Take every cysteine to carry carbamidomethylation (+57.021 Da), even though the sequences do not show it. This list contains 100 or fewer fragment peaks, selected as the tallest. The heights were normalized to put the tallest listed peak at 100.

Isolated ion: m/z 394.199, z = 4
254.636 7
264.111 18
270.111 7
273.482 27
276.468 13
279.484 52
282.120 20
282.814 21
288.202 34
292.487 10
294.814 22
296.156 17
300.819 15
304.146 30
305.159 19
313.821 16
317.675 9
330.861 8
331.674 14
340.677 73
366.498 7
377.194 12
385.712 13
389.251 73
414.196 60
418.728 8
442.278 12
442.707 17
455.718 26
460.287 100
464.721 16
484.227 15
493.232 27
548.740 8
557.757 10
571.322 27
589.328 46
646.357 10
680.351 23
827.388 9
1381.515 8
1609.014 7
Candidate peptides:
* VRHDTAM[+15.9949]TGEATLR, 99%
Formula: C63H108N22O23S
Calculated mass: 1572.7678 Da
Share of listed intensity explained: 66%
Bonds covered: 9 of 13
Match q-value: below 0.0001
Precursor neutral mass: 1572.767 Da
What each peak is:
- 460.287: y4
- 340.677: b6(2+)
- 389.251: y3
- 414.196: b7(2+)
- 589.328: y5
- 288.202: y2
- 571.322: y5-H2O
- 493.232: b9(2+)
- 455.718: b8-H2O(2+)
- 680.351: b6
- 305.159: b5(2+)
- 296.156: b5-H2O(2+)
- 464.721: b8(2+)
- 484.227: b9-H2O(2+)
- 331.674: b6-H2O(2+)
- 276.468: b7(3+)
- 442.278: y4-H2O
- 646.357: y6
- 557.757: b10(2+)
- 827.388: b7
- 548.740: b10-H2O(2+)
- 254.636: b4(2+)

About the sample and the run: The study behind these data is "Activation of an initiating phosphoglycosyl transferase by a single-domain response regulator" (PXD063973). This sample is of Myxococcus xanthus DK 1622 origin. The sample: strain: DK1622 background; material: cells. Proteins were digested with trypsin. Fragmentation: HCD; instrument: Orbitrap Exploris 480.